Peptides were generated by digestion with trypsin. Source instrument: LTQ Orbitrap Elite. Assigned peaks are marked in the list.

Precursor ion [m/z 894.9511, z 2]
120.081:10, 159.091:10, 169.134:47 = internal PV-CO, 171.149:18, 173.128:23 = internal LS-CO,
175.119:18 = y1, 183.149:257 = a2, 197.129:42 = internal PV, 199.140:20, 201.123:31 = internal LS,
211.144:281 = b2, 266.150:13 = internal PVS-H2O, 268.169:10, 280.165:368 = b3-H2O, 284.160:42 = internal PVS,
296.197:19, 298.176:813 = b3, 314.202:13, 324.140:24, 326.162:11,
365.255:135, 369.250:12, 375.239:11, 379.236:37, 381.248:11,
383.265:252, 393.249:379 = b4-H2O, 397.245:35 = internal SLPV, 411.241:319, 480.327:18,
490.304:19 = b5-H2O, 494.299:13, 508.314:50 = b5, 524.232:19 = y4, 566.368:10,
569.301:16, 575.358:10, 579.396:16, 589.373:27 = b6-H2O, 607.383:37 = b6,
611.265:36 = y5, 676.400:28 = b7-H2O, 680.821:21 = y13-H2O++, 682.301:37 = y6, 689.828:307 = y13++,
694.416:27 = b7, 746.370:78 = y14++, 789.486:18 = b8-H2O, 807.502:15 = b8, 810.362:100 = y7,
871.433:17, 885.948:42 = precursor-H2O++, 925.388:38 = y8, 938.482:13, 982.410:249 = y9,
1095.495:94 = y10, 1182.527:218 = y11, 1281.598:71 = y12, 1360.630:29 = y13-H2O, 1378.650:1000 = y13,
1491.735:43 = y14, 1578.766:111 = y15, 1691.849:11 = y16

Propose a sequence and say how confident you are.
PLSLPVSLGDQASISC(+45.99)R (99%)

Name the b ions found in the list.
b2, b3, b5, b6, b7 and b8.

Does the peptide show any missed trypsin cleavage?
Missed cleavages: none.

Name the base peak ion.
The peak at m/z 1378.650 is assigned to y13, which represents the last 13 residues (PVSLGDQASISCR), charge 1+.

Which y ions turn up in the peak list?
y1, y4, y5, y6, y7, y8, y9, y10, y11, y12, y13, y14, y15 and y16.